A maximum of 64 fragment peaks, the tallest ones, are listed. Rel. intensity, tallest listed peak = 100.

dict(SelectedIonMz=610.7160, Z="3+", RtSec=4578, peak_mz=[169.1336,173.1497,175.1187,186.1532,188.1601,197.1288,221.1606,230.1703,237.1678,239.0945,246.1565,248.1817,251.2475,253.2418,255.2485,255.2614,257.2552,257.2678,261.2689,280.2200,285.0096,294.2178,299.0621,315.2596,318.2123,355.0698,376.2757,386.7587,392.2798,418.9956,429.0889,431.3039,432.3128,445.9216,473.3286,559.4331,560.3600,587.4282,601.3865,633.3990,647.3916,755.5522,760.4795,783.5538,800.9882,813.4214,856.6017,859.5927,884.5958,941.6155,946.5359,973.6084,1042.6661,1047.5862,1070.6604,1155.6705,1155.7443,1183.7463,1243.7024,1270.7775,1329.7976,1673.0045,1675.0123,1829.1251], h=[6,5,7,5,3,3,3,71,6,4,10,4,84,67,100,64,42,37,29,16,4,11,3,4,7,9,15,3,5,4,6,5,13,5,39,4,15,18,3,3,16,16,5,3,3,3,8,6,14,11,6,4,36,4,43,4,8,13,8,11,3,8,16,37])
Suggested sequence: [TMT6plex]-K[TMT6plex]PVTGELSSPK[TMT6plex] 99%
Modifications: a TMT 6/10/11-plex tag on the N-terminus, a TMT 6/10/11-plex tag on K1 and a TMT 6/10/11-plex tag on K11 | Share of listed intensity explained: 37% | Backbone bonds with an ion: 9 of 10 | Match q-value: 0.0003 | Organism: Cyprinodon variegatus | Observed mass: 1829.126 Da
Fragment assignments: 230.1703: whole tag | 237.1678: y2++ | 294.2178: b1++ | 376.2757: y1 | 392.2798: b3++ | 473.3286: y2 | 559.4331: a1 | 560.3600: y3 | 587.4282: b1 | 647.3916: y4 | 755.5522: a3 | 760.4795: y5 | 783.5538: b3 | 856.6017: a4 | 884.5958: b4 | 941.6155: b5 | 946.5359: y7 | 1042.6661: a6 | 1047.5862: y8 | 1070.6604: b6 | 1155.7443: a7 | 1183.7463: b7 | 1243.7024: y10 | 1270.7775: b8

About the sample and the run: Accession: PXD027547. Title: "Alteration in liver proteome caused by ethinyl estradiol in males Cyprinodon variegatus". The sample material stems from Cyprinodon variegatus. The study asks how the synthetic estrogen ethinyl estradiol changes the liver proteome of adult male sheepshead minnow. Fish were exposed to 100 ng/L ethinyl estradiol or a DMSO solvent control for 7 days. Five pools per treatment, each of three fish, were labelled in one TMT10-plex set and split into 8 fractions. Cleaved with trypsin. The peptides were measured on LTQ Orbitrap Elite.